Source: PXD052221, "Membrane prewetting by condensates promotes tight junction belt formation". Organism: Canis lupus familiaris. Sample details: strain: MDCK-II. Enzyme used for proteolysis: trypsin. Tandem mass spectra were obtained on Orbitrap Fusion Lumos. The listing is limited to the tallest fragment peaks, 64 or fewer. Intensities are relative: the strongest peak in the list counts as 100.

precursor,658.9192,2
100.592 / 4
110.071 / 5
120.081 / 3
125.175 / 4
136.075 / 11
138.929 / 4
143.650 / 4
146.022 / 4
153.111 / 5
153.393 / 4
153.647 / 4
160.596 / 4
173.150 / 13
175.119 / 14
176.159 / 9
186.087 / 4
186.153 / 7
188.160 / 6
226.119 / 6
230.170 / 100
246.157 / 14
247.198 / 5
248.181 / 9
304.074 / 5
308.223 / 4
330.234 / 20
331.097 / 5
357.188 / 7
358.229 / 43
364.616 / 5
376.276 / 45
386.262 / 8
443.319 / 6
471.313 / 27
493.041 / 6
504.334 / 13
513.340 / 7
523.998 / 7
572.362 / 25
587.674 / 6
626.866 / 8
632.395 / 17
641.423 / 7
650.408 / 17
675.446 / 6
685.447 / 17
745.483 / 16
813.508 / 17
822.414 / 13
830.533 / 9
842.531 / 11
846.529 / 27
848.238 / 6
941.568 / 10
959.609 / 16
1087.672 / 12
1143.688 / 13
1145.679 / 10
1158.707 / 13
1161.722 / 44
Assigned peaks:
mz,ion
376.276,y1 +K(tmt)
504.334,y2 +Q
632.395,y3 +Q
745.483,y4 +L
846.529,y5 +T
959.609,y6 +L
358.229,b1 +(tmt)-Q
471.313,b2 +L
572.362,b3 +T
685.447,b4 +L
813.508,b5 +Q
941.568,b6 +Q
330.234,a1
443.319,a2
650.408,precursor-NH3^2+
230.170,tag ion
Leading candidate: (tmt)-QLTLQQK(tmt)
Chance of being right: 99%
Molecular formula: C53[13C]8H107N13[15N]2O16; Theoretical neutral mass: 1315.8229 Da; Error: +0.7 ppm; Explained intensity: 54%; Bond coverage: 6 of 6; From protein: Kinesin family member 7 (KIF7, A0A8I3RQS5); Location: 1210-1216; Taxon: Canis lupus; Neutral mass: 1315.824 Da; Order not fixed by the main ion series: none